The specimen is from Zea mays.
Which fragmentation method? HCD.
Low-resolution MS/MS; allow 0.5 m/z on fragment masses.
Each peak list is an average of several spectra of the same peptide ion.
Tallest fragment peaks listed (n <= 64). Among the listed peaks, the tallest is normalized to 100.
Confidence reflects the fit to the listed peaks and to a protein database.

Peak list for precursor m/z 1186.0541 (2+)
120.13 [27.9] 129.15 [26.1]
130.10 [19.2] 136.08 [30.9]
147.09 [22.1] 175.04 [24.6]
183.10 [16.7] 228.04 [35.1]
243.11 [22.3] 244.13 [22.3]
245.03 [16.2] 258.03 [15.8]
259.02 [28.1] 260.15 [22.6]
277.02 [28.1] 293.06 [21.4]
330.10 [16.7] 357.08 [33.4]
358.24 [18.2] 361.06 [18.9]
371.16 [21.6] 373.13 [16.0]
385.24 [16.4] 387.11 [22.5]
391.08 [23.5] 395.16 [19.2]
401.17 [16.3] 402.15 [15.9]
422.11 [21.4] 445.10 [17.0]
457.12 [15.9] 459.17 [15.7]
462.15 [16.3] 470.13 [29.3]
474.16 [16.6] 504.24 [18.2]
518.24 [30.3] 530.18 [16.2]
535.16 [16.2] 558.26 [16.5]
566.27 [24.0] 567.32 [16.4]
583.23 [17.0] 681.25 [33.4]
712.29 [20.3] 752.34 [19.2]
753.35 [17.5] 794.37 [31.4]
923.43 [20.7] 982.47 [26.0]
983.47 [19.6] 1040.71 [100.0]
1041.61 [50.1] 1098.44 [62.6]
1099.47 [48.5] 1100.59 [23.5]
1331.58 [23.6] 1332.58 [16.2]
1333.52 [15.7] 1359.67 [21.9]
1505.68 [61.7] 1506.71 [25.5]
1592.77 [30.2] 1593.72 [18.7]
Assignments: 120.13: F immonium | 129.15: y(1)-H2O | 136.08: Y immonium | 147.09: y(1) | 228.04: b(2) | 243.11: y(2)-NH3 | 260.15: y(2) | 357.08: b(3) | 371.16: y(3)-H2O | 504.24: b(4) | 518.24: y(4) | 558.26: b(5)-NH3 | 681.25: y(5) | 794.37: y(6) | 923.43: y(7) | 1505.68: y(12) | 1506.71: y(12)+i | 1592.77: y(13) | 1593.72: y(13)+i
Interpretation: LNEM(+15.99)AGFSPNEEIELYEEIK, probability 0.99
PTMs: oxidation on M4